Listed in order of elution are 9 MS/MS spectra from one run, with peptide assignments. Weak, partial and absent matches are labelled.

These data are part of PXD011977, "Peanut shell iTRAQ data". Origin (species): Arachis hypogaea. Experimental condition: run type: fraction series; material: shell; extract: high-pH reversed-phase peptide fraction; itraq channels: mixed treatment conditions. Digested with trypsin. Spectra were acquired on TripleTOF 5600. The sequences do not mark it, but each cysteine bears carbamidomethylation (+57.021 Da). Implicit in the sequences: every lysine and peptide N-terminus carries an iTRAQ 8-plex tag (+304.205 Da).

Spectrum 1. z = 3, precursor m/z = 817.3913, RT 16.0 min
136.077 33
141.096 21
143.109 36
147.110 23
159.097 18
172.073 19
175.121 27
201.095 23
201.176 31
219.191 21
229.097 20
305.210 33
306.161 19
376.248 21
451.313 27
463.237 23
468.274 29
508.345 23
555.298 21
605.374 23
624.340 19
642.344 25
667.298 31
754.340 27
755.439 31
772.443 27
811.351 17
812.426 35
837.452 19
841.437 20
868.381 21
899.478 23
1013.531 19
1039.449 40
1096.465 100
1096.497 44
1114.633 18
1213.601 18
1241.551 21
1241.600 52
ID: YSSLGSGGGGGGIGGGGGGSGFGGSSR
Probability: 90%
Theoretical neutral mass: 2449.1525 Da; Precursor mass error: -0.2 ppm; Observed mass: 2449.152 Da
Peaks accounted for: 1096.465 (y14); 1241.600 (b12); 1039.449 (y13); 136.077 (imm(Y)); 305.210 (cleaved tag); 755.439 (b4); 468.274 (b1); 175.121 (y1); 754.340 (y8); 642.344 (b3); 899.478 (b6); 868.381 (y10); 555.298 (b2); 1013.531 (b8); 624.340 (b3-H2O); 1213.601 (a12); 811.351 (y22-NH3²⁺)

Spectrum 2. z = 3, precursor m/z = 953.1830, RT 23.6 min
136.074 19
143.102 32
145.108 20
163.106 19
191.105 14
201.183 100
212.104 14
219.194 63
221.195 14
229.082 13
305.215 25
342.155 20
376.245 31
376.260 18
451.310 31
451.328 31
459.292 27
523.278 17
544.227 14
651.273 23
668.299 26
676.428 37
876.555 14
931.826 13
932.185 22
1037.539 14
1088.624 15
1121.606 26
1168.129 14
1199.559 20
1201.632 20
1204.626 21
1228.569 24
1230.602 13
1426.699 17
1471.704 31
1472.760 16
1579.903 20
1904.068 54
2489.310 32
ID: AM(ox)PNILMLRPADGNETAGAYK
Probability: 55%
Observed mass: 2856.527 Da
Peaks accounted for: 376.245 (b1); 451.310 (y1); 305.215 (cleaved tag); 1579.903 (b12-CH4SO); 136.074 (imm(Y)); 523.278 (b2); 1168.129 (y19²⁺)

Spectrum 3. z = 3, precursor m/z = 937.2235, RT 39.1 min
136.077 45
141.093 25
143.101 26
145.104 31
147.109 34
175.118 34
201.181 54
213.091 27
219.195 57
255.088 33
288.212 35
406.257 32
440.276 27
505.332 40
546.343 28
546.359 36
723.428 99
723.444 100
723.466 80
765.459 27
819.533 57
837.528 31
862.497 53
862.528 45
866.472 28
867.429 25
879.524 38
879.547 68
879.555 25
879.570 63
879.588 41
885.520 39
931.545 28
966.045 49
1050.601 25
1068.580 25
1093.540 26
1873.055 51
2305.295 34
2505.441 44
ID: TVFIIGATNRPDIIDPALLRPGR
Probability: 60%
Observed mass: 2808.649 Da
Peaks accounted for: 966.045 (b15²⁺); 862.528 (y8-NH3); 505.332 (b2); 2305.295 (y21); 175.118 (y1); 406.257 (b1); 931.545 (precursor-NH3³⁺); 440.276 (y8²⁺); 765.459 (y7-NH3); 879.555 (y8)

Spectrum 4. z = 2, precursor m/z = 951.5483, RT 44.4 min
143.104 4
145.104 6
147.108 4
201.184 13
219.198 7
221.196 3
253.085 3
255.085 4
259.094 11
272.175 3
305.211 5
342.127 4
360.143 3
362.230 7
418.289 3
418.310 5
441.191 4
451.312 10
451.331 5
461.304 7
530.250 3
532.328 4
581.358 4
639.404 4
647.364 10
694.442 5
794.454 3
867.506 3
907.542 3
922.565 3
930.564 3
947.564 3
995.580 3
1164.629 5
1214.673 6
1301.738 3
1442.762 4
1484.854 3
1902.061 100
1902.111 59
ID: GVADFLQEVTSK
Probability: 90%
Theoretical neutral mass: 1901.0720 Da; Precursor mass error: +5.3 ppm; Observed mass: 1901.082 Da
Peaks accounted for: 647.364 (b4); 451.312 (y1); 461.304 (b2); 362.230 (b1); 305.211 (cleaved tag); 1164.629 (b8); 639.404 (y3); 995.580 (y6); 867.506 (y5)

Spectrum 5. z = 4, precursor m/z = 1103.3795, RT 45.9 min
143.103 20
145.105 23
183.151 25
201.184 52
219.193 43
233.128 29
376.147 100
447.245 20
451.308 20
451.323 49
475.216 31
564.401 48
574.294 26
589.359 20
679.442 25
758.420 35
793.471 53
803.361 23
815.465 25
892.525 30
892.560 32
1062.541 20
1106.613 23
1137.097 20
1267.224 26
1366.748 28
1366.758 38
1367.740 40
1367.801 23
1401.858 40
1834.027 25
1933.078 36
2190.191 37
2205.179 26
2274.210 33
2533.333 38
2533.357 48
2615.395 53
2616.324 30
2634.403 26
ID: RQPEGPKPGFMVEGATLETVTPIPYDVVNDLK
Probability: 90%
Theoretical neutral mass: 4409.4073 Da; Precursor mass error: +18.5 ppm; Observed mass: 4409.489 Da
Peaks accounted for: 376.147 (int PYD); 793.471 (y4); 451.323 (y1); 564.401 (y2); 2533.357 (b18); 1401.858 (b7); 1367.740 (y9 M+1); 2190.191 (b15); 1933.078 (b12); 2274.210 (b16-NH3); 475.216 (int PYDV); 892.525 (y5); 1366.748 (y9); 2634.403 (b19); 815.465 (b4); 1834.027 (b11)

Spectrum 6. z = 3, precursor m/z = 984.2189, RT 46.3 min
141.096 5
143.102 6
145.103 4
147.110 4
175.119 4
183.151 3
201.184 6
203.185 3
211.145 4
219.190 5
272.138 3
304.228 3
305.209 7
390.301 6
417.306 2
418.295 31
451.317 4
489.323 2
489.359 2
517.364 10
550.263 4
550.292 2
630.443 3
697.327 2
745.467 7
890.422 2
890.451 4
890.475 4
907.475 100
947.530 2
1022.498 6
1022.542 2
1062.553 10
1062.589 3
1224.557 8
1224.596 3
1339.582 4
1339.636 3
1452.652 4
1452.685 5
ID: IAAWNSDQLPIYEPGLDNVVK
Probability: 60%
Observed mass: 2949.635 Da
Peaks accounted for: 418.295 (b1); 1062.553 (b7); 390.301 (a1); 451.317 (y1); 947.530 (b6)

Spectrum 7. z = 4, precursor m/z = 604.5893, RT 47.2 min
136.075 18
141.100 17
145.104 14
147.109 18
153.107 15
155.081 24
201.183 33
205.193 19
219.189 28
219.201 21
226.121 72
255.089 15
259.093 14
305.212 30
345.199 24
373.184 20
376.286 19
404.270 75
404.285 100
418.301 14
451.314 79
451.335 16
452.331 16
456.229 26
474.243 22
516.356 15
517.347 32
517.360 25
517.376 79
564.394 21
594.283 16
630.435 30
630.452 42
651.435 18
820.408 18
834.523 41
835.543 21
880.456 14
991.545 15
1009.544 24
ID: VIIFGVPGAFTPTCSLK
Probability: 90%
Theoretical neutral mass: 2414.3857 Da; Precursor mass error: -23.8 ppm; Observed mass: 2414.328 Da
Peaks accounted for: 404.285 (b1); 451.314 (y1); 630.452 (b3); 834.523 (b5); 305.212 (cleaved tag); 517.360 (b2); 1009.544 (y6); 564.394 (y2); 373.184 (int PGAF); 376.286 (a1); 651.435 (y3); 991.545 (y6-H2O)

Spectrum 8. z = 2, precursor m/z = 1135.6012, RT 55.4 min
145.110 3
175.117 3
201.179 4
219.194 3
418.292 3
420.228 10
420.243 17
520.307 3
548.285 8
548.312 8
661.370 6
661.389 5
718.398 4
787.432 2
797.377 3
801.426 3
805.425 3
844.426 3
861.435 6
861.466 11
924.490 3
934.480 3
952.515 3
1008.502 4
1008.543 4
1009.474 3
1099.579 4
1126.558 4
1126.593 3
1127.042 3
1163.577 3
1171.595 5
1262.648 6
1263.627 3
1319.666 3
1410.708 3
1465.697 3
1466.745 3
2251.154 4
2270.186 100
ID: DQIGSFFYFPSLNFQR
Probability: 99%
Theoretical neutral mass: 2269.1475 Da; Precursor mass error: +17.8 ppm; Observed mass: 2269.188 Da
Peaks accounted for: 420.243 (b1); 861.466 (y7); 548.312 (b2); 1262.648 (b8); 661.389 (b3); 1171.595 (y9); 718.398 (b4); 1008.543 (y8); 1099.579 (b7); 1126.558 (precursor-H2O²⁺); 805.425 (b5); 952.515 (b6); 520.307 (a2); 844.426 (y7-NH3); 934.480 (b6-H2O); 175.117 (y1); 787.432 (b5-H2O)

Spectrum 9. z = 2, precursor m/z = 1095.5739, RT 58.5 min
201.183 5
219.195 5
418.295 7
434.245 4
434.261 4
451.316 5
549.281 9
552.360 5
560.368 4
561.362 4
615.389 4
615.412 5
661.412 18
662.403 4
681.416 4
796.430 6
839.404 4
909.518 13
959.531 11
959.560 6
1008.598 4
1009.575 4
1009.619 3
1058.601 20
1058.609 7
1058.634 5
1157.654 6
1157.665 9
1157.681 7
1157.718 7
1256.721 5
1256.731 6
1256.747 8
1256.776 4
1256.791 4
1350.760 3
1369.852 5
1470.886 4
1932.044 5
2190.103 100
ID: ENDSLLIFDEVMTGFR
Probability: 60%
Other possibilities: LARVACMQENDFK 5%
More than one peptide fits the precursor and some of the fragments.
Observed mass: 2189.133 Da
Peaks accounted for, assuming the first: 2190.103 (precursor); 434.261 (b1); 839.404 (y7)